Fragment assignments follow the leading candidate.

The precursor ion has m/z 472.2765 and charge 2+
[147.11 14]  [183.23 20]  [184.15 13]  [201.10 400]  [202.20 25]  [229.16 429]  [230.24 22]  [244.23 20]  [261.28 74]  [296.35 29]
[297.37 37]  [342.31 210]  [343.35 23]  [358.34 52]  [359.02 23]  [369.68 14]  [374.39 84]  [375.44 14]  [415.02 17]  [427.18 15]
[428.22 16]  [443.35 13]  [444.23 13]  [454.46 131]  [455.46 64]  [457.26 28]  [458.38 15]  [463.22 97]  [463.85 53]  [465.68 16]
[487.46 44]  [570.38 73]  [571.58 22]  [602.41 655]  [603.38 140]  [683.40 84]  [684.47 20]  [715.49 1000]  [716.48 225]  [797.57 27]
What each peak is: 261.28 [y(2) +NK], 374.39 [y(3) +I], 487.46 [y(4) +I], 602.41 [y(5) +D], 715.49 [y(6) +I], 358.34 [y(6)++], 229.16 [b(2) +DL], 342.31 [b(3) +I], 457.26 [b(4) +D], 570.38 [b(5) +I], 683.40 [b(6) +I], 797.57 [b(7) +N], 201.10 [a(2)], 463.22 [precursor-H2O++], 375.44 [y(3) 13C], 571.58 [b(5) 13C], 603.38 [y(5) 13C], 684.47 [b(6) 13C], 716.48 [y(6) 13C]
Interpretation: DLIDIINK
Probability correct: 0.99
PTMs: none | Theoretical neutral mass: 942.5386 Da | Share of listed intensity explained: 86% | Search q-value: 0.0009 | Measured neutral mass: 942.538 Da | Order not shown by the fragments: D1-L2

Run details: Species listed for the study: Bathymodiolus thermophilus and Bathymodiolus azoricus. Experimental condition: material: gill tissue. Enzymatic digestion was performed using trypsin. The fragment scans are low resolution (about ±0.5 m/z).